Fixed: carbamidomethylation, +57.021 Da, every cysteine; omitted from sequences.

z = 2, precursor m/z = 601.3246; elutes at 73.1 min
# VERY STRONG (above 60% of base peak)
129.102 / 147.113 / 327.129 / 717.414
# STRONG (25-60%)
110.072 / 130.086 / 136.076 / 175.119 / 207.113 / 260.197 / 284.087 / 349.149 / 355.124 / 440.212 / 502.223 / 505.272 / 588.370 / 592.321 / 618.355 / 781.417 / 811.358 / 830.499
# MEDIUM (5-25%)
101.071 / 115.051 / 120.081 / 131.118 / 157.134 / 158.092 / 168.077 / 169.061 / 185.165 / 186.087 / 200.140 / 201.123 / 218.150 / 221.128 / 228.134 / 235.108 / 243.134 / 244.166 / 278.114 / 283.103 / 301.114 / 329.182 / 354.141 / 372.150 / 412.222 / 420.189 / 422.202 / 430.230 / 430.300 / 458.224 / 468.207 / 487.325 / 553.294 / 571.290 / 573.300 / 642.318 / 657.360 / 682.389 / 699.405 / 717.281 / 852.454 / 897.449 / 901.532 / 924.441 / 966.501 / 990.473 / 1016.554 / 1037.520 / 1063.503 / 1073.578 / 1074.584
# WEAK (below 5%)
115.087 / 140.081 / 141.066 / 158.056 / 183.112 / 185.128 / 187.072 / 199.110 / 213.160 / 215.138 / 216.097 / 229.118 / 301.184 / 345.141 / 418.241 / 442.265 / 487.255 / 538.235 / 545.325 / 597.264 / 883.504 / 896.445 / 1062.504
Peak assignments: [(147.113, "y1+ +K"), (260.197, "y2+ +I"), (430.300, "y4+ +GI"), (487.325, "y5+ +G"), (588.370, "y6+ +T"), (717.414, "y7+ +E"), (830.499, "y8+ +I"), (901.532, "y9+ +A"), (1016.554, "y10+ +D"), (1073.578, "y11+ +G"), (186.087, "b2+ +QG"), (301.114, "b3+ +D"), (372.150, "b4+ +A"), (129.102, "y1-H2O+"), (130.086, "y1-NH3+"), (699.405, "y7-H2O+"), (442.265, "y9-H2O++"), (168.077, "b2-H2O+"), (169.061, "b2-NH3+"), (283.103, "b3-H2O+"), (284.087, "b3-NH3+"), (354.141, "b4-H2O+"), (355.124, "b4-NH3+"), (468.207, "b5-NH3+"), (811.358, "b9-H2O+"), (924.441, "b10-H2O+"), (1037.520, "b11-H2O+"), (101.071, "a1+"), (158.092, "a2+"), (592.321, "precursor-H2O++"), (115.051, "int. GG"), (157.134, "int. AI-CO"), (185.128, "int. AI"), (187.072, "int. DA"), (215.138, "int. IE-CO"), (216.097, "int. TGG"), (228.134, "int. GGI"), (243.134, "int. IE"), (329.182, "int. TGGI"), (345.141, "int. ETGG"), (1074.584, "y11+ 13C")]
Possible sequences:
  QGDAIETGGIIK: 0.99
Calculated mass: 1200.6350 Da
Backbone bonds with an ion: 10 of 11
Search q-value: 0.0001
Measured neutral mass: 1200.635 Da
Stretches of unproven order: G9-I10

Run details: Proteolytic enzyme: trypsin. The instrument used was Q Exactive.